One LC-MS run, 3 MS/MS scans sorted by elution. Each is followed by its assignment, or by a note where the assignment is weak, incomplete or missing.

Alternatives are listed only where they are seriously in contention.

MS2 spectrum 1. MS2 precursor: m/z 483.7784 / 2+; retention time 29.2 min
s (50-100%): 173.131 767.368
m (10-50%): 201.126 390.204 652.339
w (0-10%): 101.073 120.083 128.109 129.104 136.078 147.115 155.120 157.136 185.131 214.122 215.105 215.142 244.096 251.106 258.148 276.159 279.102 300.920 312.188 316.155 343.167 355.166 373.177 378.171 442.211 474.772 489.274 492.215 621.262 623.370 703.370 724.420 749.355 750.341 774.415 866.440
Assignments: 623.370 = y5; 312.188 = y5^2+; 724.420 = y6 +T; 774.415 = b7-H2O; 215.142 = a2; 474.772 = prec-H2O^2+
Rank 1: EITPHTLR (confidence 25%)

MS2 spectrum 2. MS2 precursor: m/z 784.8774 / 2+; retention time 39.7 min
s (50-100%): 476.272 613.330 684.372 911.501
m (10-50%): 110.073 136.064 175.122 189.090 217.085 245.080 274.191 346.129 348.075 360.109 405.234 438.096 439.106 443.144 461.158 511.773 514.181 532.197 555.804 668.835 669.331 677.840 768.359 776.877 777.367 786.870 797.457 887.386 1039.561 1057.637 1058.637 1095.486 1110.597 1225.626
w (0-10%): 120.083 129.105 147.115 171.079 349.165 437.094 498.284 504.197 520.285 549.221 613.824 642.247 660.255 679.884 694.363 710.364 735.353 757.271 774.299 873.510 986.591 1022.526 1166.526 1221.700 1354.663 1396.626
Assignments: nothing assigned
Rank 1: no peptide assigned

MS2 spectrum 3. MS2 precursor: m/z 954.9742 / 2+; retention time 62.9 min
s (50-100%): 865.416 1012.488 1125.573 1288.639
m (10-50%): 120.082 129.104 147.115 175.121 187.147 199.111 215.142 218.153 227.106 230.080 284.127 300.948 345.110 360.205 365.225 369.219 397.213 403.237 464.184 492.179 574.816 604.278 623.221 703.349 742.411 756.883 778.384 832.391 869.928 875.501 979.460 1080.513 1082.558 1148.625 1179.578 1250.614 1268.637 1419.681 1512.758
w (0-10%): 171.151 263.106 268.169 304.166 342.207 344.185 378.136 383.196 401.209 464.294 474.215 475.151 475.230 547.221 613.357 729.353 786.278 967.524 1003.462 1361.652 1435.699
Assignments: 175.121 = y1 +R; 360.205 = y3 +GQ; 475.230 = y4 +D; 604.278 = y5 +E; 703.349 = y6 +V; 832.391 = y7 +E; 979.460 = y8 +F; 1080.513 = y9 +T; 1179.578 = y10 +V; 1250.614 = y11 +A; 1435.699 = y13 +GQ; 215.142 = b2 +TL; 344.185 = b3 +E; 729.353 = b7; 1361.652 = y12-NH3; 187.147 = a2; 120.082 = Imm-F
Rank 1: TLEEGQAVTFEVEDGQR via the M+1 peak (confidence 90%)
Monoisotopic mass: 1906.8908 Da
Residues whose order the peaks leave open: T1-L2, G5-Q6, G15-Q16
Apparently also in the isolation window: NDDFMYLFSPYDVER, charge 2, m/z 955.93; its peaks: 230.080 = b2; 304.166 = y2; 345.110 = b3; 403.237 = y3; 492.179 = b4; 623.221 = b5; 778.384 = y6; 865.416 = y7; 1012.488 = y8; 1125.573 = y9; 1288.639 = y10; 1419.681 = y11

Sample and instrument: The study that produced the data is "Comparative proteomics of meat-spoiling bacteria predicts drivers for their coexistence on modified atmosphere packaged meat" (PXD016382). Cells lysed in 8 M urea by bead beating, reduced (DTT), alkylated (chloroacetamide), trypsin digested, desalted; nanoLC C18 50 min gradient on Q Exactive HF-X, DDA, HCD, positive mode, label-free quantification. Sample details: material: bacterial cells; medium: meat simulation medium; time: exponential growth phase. Proteolytic enzyme: trypsin. Data were collected with HCD fragmentation on Q Exactive HF-X.